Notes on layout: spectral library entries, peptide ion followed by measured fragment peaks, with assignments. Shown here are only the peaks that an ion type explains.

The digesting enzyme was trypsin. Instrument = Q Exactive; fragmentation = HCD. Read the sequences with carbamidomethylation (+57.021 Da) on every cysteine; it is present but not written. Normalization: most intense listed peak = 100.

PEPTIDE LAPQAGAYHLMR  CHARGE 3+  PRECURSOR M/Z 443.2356
(1046.53 | 22) y9
(1029.49 | 10) y9-NH3
(918.46 | 92) y8
(847.43 | 53) y7
(790.40 | 12) y6
(719.36 | 30) y5
(588.28 | 19) internal-PQAGAY
(572.29 | 30) y10++
(556.30 | 43) y4
(515.25 | 84) y9-NH3++
(459.73 | 71) y8++
(424.22 | 22) y7++
(419.24 | 71) y3
(395.70 | 13) y6++
(381.86 | 100) y10+++
(360.19 | 12) y5++
(306.16 | 29) y2
(297.16 | 19) internal-APQ
(278.66 | 30) y4++
(200.10 | 9) internal-AGA
(185.13 | 36) b2
(175.12 | 38) y1
(157.13 | 59) a2
(136.08 | 30) immonium Y
Confidence: 99%

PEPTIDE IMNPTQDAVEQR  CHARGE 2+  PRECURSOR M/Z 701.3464
(1157.55 | 37) y10
(1043.51 | 100) y9
(946.46 | 27) y8
(845.41 | 32) y7
(717.35 | 26) y6
(602.33 | 25) y5
(579.28 | 8) y10++
(570.28 | 6) y10-H2O++
(522.26 | 32) y9++
(432.22 | 11) y3
(359.17 | 8) b3
(303.18 | 20) y2
(246.09 | 6) internal-MN
(245.13 | 17) b2
(217.14 | 30) a2
(212.10 | 5) internal-NP
(175.12 | 9) y1
(158.09 | 4) y1-NH3
Confidence: 99%

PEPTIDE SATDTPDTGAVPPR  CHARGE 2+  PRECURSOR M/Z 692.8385
(1125.56 | 16) y11
(1010.53 | 13) y10
(909.48 | 100) y9
(697.40 | 27) y7
(604.80 | 4) y12-H2O++
(596.35 | 11) y6
(541.26 | 4) internal-PDTGAV
(476.20 | 6) b5
(458.19 | 5) b5-H2O
(455.24 | 5) y9++
(375.15 | 4) b4
(369.22 | 65) y3
(357.14 | 4) b4-H2O
(318.13 | 6) internal-TDT
(260.12 | 5) b3
(242.11 | 3) b3-H2O
(217.08 | 17) internal-TD
(175.12 | 4) y1
(159.08 | 6) b2
(131.08 | 4) a2
Confidence: 99%

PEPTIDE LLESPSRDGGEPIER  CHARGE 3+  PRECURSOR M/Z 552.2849
(771.38 | 17) y14++
(757.39 | 13) y7
(714.84 | 100) y13++
(705.83 | 26) y13-H2O++
(650.32 | 41) y12++
(606.80 | 25) y11++
(514.30 | 20) y4
(227.18 | 31) b2
(199.18 | 75) a2
(175.12 | 23) y1
Confidence: 99%